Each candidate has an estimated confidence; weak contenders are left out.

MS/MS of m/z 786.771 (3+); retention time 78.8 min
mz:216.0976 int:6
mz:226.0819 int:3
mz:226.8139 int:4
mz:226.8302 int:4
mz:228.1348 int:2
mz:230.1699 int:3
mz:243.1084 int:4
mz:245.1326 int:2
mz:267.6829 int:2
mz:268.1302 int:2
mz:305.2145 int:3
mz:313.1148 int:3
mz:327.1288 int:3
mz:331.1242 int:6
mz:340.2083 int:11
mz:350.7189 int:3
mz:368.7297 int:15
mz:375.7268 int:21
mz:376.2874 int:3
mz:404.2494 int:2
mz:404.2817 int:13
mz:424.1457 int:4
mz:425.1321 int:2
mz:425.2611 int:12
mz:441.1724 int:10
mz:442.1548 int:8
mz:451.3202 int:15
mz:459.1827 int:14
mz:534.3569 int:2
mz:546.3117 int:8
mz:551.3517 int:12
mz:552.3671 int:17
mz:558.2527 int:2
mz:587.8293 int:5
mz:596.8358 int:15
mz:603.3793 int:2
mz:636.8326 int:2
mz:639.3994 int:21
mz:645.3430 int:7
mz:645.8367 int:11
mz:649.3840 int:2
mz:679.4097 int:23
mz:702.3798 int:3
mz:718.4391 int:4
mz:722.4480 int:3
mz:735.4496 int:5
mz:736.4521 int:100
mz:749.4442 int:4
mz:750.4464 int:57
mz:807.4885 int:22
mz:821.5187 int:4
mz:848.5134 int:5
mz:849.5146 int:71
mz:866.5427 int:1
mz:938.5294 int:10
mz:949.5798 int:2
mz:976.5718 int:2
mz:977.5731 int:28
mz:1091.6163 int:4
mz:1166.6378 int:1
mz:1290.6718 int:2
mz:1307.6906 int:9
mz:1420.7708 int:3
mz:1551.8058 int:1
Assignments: 451.3202: y1 +K[TMTpro] | 552.3671: y2 +T | 639.3994: y3 +S | 736.4521: y4 +P | 368.7297: y4²⁺ | 807.4885: y5 +A | 404.2494: y5²⁺ | 938.5294: y6 +M | 1166.6378: y8 +DL | 404.2817: b1 +[TMTpro]-V | 551.3517: b2 +F | 679.4097: b3 +Q | 750.4464: b4 +A | 849.5146: b5 +V | 977.5731: b6 +Q | 1091.6163: b7 +N | 1307.6906: b9 +TD | 1420.7708: b10 +L | 1551.8058: b11 +M | 534.3569: y2-H2O | 267.6829: y2-H2O²⁺ | 718.4391: y4-H2O | 1290.6718: b9-NH3 | 376.2874: a1 | 722.4480: a4 | 821.5187: a5 | 949.5798: a6 | 216.0976: int NT | 228.1348: int VQ | 243.1084: int QN | 245.1326: int LM | 313.1148: int NTD-H2O | 331.1242: int NTD | 459.1827: int QNTD | 305.2145: whole tag
Top candidate: [TMTpro]-VFQAVQNTDLMAPSTK[TMTpro] (0.99)
Molecular formula: C92[13C]14H174N22[15N]4O31S
Calculated monoisotopic mass: 2357.2910 Da
Bond coverage: 15 of 15
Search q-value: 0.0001
Taxon: Bdellovibrio bacteriovorus
Measured neutral mass: 2357.291 Da
Residues the ladder does not order: none

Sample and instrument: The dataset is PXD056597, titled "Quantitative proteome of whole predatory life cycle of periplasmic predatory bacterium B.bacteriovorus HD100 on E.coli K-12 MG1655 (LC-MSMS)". Material from Bdellovibrio bacteriovorus HD100 was analysed. Conditions of this sample: strain: HD100 and K-12 MG1655; material: cell pellet; genotype: wild type; medium: Ca/HEPES buffer. Digestion was done with trypsin. Spectra were acquired on Orbitrap Fusion Lumos.